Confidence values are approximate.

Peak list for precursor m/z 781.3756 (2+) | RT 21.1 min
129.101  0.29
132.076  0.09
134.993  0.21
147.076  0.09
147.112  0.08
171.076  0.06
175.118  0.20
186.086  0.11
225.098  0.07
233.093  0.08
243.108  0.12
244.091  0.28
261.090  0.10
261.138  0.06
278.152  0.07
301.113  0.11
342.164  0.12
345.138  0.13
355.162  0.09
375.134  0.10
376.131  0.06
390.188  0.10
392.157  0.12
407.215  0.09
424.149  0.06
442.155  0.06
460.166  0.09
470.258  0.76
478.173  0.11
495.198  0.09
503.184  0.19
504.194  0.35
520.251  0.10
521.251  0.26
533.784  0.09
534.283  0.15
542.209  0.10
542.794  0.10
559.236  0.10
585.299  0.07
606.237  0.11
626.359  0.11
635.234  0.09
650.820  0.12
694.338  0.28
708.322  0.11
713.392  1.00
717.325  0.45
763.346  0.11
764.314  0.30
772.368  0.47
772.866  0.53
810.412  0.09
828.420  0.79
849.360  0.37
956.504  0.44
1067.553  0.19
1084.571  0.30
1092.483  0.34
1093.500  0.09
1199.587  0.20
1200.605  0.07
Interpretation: SSSTDQKDSRPPEK - 0.99
Modifications: none
Theoretical neutral mass: 1560.7380 Da
Intensity explained: 63%
Bonds covered: 10 of 13
From protein: Neurofilament heavy polypeptide (NEFH, A0A5F7ZGF5)
Residues: 994-1007
Organism: Macaca mulatta
Precursor neutral mass: 1560.737 Da
Residues the ladder does not order: P11-E13
Fragment ions: [(129.10, "y1-H2O+"), (147.08, "a2+"), (147.11, "y1+"), (244.09, "b3-H2O+"), (345.14, "b4-H2O+"), (460.17, "b5-H2O+"), (470.26, "y4+"), (478.17, "b5+"), (533.78, "y9-H2O++"), (534.28, "y9-NH3++"), (542.79, "y9++"), (606.24, "b6+"), (626.36, "y5+"), (650.82, "y11++"), (694.34, "y12++"), (708.32, "b13++"), (713.39, "y6+"), (772.37, "precursor-H2O++"), (772.87, "precursor-NH3++"), (810.41, "y7-H2O+"), (828.42, "y7+"), (849.36, "b8+"), (956.50, "y8+"), (1067.55, "y9-NH3+"), (1084.57, "y9+"), (1092.48, "b10+"), (1199.59, "y10+")]

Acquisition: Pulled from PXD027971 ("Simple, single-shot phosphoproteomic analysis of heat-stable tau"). Species in the dataset: Macaca mulatta and Rattus norvegicus. Experimental condition: material: dorsolateral prefrontal cortex; time: 25.3 years of age; age group: aged; extract: heat-stable fraction, total lysate (unenriched). For digestion, trypsin was used. Mass spectrometer used: Q Exactive.